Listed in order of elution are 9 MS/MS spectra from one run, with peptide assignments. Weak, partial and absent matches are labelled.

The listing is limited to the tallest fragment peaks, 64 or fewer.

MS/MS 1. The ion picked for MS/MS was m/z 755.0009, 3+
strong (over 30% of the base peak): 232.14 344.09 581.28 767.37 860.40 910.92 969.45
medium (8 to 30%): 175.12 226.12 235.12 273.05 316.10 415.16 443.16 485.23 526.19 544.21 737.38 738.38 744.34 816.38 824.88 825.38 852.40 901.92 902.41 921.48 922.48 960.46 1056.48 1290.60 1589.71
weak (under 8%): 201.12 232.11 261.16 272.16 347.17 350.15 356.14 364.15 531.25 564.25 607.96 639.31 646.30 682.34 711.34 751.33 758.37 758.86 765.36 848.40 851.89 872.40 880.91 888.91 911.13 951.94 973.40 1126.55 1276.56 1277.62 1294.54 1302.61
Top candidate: C[Pyro-carbamidomethyl]EAVTADSRPHSPQYPHDGR (0.75) / something unlisted (0.25)
Matched peaks: [(175.12, "y1"), (201.12, "VT internal"), (226.12, "PQ internal"), (232.14, "y2"), (235.12, "PH internal"), (272.16, "AVT internal"), (273.05, "b2"), (316.10, "a3"), (344.09, "b3"), (347.17, "y3"), (350.15, "PHD internal"), (415.16, "a4"), (443.16, "b4"), (485.23, "y8++"), (526.19, "b5-H2O"), (544.21, "b5"), (564.25, "y5-NH3"), (581.28, "y5"), (744.34, "y6"), (751.33, "b14-H2O++"), (758.37, "y13-H2O++"), (758.86, "y13-NH3++"), (767.37, "y13++"), (816.38, "y14-NH3++"), (824.88, "y14++"), (825.38, "y14++ isotope"), (851.89, "y15-NH3++"), (852.40, "y15-NH3++ isotope"), (860.40, "y15++"), (872.40, "y7"), (901.92, "y16-H2O++"), (902.41, "y16-NH3++"), (910.92, "y16++"), (951.94, "y17-NH3++"), (960.46, "y17++"), (969.45, "y8"), (973.40, "b9"), (1056.48, "y9"), (1290.60, "y11"), (1294.54, "b12")]

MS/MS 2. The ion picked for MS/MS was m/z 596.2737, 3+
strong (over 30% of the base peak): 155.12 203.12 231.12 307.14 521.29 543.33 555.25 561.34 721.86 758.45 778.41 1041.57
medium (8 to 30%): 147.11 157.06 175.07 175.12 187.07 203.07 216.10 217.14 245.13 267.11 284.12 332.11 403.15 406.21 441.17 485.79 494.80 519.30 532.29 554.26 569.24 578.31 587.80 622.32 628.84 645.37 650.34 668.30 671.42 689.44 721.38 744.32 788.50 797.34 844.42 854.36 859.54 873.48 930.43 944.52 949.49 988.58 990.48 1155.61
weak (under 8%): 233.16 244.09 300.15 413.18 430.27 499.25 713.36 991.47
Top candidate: SSEHINEGET[Dehydrated]AMLVC[Carbamidomethyl]K (0.65) / SSEHINEGE[Dehydrated]TAMLVC[Carbamidomethyl]K (0.25)
Species: Homo sapiens
Matched peaks under the best match: [(147.11, "y1"), (157.06, "b2-H2O"), (175.07, "b2"), (284.12, "ET[Dehydrated]A internal"), (307.14, "y2"), (406.21, "y3"), (413.18, "a4"), (441.17, "b4"), (519.30, "y4"), (554.26, "b5"), (569.24, "b11++"), (650.34, "y5"), (668.30, "b6"), (721.38, "y6"), (797.34, "b7"), (854.36, "b8")]

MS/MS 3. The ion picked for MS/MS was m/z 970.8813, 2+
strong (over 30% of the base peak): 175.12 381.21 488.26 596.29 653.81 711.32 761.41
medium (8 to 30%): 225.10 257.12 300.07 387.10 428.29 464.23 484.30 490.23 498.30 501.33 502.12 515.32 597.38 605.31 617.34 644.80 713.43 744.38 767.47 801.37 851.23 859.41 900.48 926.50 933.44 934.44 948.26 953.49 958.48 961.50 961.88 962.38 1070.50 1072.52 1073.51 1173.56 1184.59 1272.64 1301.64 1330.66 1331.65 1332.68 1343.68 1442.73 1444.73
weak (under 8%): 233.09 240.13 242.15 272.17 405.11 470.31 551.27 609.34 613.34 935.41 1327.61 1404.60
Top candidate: C[Pyro-carbamidomethyl]SSSDDDTDVDMEGLRR (0.70) / something unlisted (0.30)
Matched peaks: [(175.12, "y1"), (300.07, "b3-H2O"), (387.10, "b4-H2O"), (484.30, "y4-NH3"), (488.26, "y8++"), (501.33, "y4"), (502.12, "b5-H2O"), (596.29, "y10++"), (613.34, "y5-NH3"), (644.80, "y11-H2O++"), (653.81, "y11++"), (711.32, "y12++"), (744.38, "y6-NH3"), (761.41, "y6"), (851.23, "b8"), (859.41, "y7-NH3"), (948.26, "b9-H2O"), (958.48, "y8-NH3"), (961.88, "precursor-H2O++"), (962.38, "precursor-H2O++ isotope"), (1072.52, "y9-H2O"), (1073.51, "y9-NH3"), (1173.56, "y10-H2O"), (1404.60, "y12-NH3")]

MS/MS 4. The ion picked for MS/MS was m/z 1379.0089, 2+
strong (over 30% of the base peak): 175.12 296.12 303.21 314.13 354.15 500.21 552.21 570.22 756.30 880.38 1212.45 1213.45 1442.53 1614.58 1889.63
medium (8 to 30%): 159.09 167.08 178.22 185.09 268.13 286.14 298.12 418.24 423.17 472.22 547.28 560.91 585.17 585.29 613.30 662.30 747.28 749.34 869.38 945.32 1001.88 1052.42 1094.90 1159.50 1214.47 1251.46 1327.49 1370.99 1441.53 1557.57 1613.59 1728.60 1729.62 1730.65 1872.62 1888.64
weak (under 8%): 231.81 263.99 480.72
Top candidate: C[Pyro-carbamidomethyl]IPSEWIC[Carbamidomethyl]DGDNDC[Carbamidomethyl]GDMSDEDKR (0.70) / something unlisted (0.30)
Matched peaks: [(159.09, "imm(W)"), (167.08, "PS-H2O internal"), (175.12, "y1"), (185.09, "PS internal"), (296.12, "PSE-H2O internal"), (303.21, "y2"), (314.13, "PSE internal"), (354.15, "b3"), (418.24, "y3"), (423.17, "b4-H2O"), (500.21, "PSEW internal"), (547.28, "y4"), (552.21, "b5-H2O"), (570.22, "b5"), (613.30, "PSEWI internal"), (662.30, "y5"), (749.34, "y6"), (756.30, "b6"), (869.38, "b7"), (880.38, "y7"), (1052.42, "y9"), (1212.45, "y10"), (1213.45, "y10 isotope"), (1327.49, "y11"), (1441.53, "y12"), (1442.53, "y12 isotope"), (1613.59, "y14"), (1614.58, "y14 isotope"), (1728.60, "y15"), (1729.62, "y15 isotope"), (1888.64, "y16"), (1889.63, "y16 isotope")]

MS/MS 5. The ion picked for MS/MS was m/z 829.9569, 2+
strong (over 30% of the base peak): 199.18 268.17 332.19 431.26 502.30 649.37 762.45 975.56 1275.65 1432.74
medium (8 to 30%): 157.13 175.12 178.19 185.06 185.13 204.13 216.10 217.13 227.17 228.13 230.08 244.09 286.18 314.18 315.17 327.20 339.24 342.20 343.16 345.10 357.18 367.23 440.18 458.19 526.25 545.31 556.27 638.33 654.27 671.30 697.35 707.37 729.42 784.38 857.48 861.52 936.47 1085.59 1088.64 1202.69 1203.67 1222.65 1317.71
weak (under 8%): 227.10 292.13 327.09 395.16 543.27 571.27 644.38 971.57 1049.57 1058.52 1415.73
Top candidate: LIDNN[Deamidated]INVIFAVQGK (0.80) / LIDN[Deamidated]NINVIFAVQGK (0.20)
Species: Homo sapiens
Matched peaks under the best match: [(199.18, "a2"), (204.13, "y2"), (227.17, "b2"), (228.13, "IN internal"), (230.08, "DN internal"), (314.18, "y3-H2O"), (315.17, "y3-NH3"), (327.20, "INV internal"), (332.19, "y3"), (342.20, "b3"), (343.16, "IDN internal"), (345.10, "DNN[Deamidated] internal"), (431.26, "y4"), (458.19, "IDNN[Deamidated] internal"), (502.30, "y5"), (543.27, "a5"), (571.27, "b5"), (649.37, "y6"), (762.45, "y7"), (861.52, "y8"), (975.56, "y9"), (1088.64, "y10"), (1203.67, "y11"), (1317.71, "y12"), (1415.73, "y13-NH3"), (1432.74, "y13")]

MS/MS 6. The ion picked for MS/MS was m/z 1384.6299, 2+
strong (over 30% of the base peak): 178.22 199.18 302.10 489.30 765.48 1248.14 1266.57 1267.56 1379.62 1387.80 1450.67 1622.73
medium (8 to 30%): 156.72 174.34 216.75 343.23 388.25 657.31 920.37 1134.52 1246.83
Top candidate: LLEDGEDFNLGDALDSSNS[Formyl]MQTIQK (0.10) / LLEDGEDFNLGDALDS[Formyl]SNSMQTIQK (0.10) / LLEDGEDFNLGDALDSS[Formyl]NSMQTIQK (0.10) / something unlisted (0.70)
Matched peaks under the best match: [(199.18, "a2"), (388.25, "y3"), (489.30, "y4"), (657.31, "b6"), (1134.52, "y10-NH3"), (1266.57, "y11"), (1379.62, "y12"), (1450.67, "y13"), (1622.73, "y15")]

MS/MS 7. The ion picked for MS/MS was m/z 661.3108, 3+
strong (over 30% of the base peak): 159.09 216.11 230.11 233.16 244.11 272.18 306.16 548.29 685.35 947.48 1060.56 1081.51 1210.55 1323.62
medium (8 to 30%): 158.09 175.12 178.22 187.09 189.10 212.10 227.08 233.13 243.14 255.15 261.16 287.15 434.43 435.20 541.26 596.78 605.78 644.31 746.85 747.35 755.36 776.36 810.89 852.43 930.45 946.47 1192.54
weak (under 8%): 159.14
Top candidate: GWTQWIEGD[Dehydrated]ELHLEMR (0.80) / GWTQWIEGDE[Dehydrated]LHLEMR (0.10) / something unlisted (0.10)
Species: Homo sapiens
Matched peaks under the best match: [(158.09, "y1-NH3"), (159.09, "imm(W)"), (175.12, "y1"), (212.10, "TQ-H2O internal"), (216.11, "a2"), (230.11, "TQ internal"), (243.14, "IE internal"), (244.11, "b2"), (306.16, "y2"), (435.20, "y3"), (541.26, "y9++"), (548.29, "y4"), (596.78, "y10-H2O++"), (605.78, "y10++"), (685.35, "y5"), (746.85, "y12-NH3++"), (755.36, "y12++"), (810.89, "y13-NH3++"), (1081.51, "y9"), (1192.54, "y10-H2O"), (1210.55, "y10"), (1323.62, "y11")]

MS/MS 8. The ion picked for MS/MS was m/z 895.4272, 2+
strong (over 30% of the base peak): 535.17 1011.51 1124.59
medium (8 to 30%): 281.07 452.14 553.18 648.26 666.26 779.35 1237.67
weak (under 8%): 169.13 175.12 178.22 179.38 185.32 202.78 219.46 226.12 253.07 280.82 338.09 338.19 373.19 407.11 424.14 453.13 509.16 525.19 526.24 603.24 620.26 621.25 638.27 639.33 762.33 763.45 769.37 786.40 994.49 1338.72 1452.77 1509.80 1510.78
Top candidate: C[Pyro-carbamidomethyl]HGNTLLPQFLGMYR (0.75) / something unlisted (0.25)
Matched peaks: [(175.12, "y1"), (226.12, "PQ internal"), (253.07, "a2"), (281.07, "b2"), (338.09, "b3"), (338.19, "y2"), (373.19, "PQF internal"), (424.14, "a4"), (452.14, "b4"), (525.19, "a5"), (526.24, "y4"), (535.17, "b5-H2O"), (553.18, "b5"), (638.27, "a6"), (639.33, "y5"), (648.26, "b6-H2O"), (666.26, "b6"), (762.33, "b7-NH3"), (769.37, "y6-NH3"), (779.35, "b7"), (786.40, "y6"), (994.49, "y8-NH3"), (1011.51, "y8"), (1124.59, "y9"), (1237.67, "y10"), (1338.72, "y11"), (1452.77, "y12"), (1509.80, "y13")]

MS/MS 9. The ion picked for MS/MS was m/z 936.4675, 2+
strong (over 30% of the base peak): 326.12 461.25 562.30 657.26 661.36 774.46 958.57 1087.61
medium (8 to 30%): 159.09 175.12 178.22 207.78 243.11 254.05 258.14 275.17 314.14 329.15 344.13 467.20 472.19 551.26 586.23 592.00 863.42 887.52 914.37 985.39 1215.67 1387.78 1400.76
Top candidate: C[Pyro-carbamidomethyl]SLQNAQEALIVTWQK (0.70) / something unlisted (0.30)
Matched peaks: [(159.09, "imm(W)"), (243.11, "QN internal"), (258.14, "y2-NH3"), (275.17, "y2"), (326.12, "b3-H2O"), (329.15, "AQE internal"), (344.13, "b3"), (461.25, "y3"), (472.19, "b4"), (562.30, "y4"), (586.23, "b5"), (657.26, "b6"), (661.36, "y5"), (774.46, "y6"), (887.52, "y7"), (914.37, "b8"), (958.57, "y8"), (985.39, "b9"), (1087.61, "y9"), (1215.67, "y10"), (1400.76, "y12")]

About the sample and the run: Derived from Homo sapiens. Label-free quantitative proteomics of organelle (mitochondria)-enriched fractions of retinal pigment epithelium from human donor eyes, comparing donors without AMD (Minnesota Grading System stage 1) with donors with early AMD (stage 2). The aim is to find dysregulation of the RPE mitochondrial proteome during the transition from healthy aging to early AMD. Experimental condition: material: retinal pigment epithelium, organelle-enriched fraction; clinical group: early AMD (Minnesota Grading System stage 2). Digestion protease: trypsin. The mass spectrometer was Orbitrap Fusion Lumos.